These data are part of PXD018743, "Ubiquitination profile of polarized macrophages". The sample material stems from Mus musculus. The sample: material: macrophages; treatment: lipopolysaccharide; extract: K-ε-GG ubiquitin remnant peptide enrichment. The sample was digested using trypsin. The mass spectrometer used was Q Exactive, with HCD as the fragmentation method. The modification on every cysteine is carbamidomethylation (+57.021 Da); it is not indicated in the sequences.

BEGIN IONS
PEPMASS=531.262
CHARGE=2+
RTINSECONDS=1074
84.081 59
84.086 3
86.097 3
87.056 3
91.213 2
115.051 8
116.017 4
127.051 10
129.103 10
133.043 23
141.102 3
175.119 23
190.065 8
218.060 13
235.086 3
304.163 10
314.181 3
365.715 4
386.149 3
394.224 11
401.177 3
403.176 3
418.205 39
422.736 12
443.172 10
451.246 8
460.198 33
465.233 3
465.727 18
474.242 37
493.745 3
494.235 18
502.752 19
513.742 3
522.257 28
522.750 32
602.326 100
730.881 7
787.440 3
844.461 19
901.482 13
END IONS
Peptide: CGK[+114.0429]ALNER (99%)
Modifications: a diglycine remnant of ubiquitin on K3 | Formula: C41H72N16O15S | Backbone bonds with an ion: 6 of 7 | Precursor neutral mass: 1060.509 Da | Order not fixed by the main ion series: A4-L5
Ion assignments:
86.097,imm L/I
87.056,imm N
133.043,a1
175.119,y1
190.065,a2
218.060,b2
304.163,y2
314.181,internal K[+114.0429]A
401.177,y3-NH3
418.205,y3
422.736,y6(2+)
443.172,b3-NH3
451.246,y7(2+)
460.198,b3
522.257,parent-H2O(2+)
522.750,parent-NH3(2+)
602.326,y5
844.461,y6
901.482,y7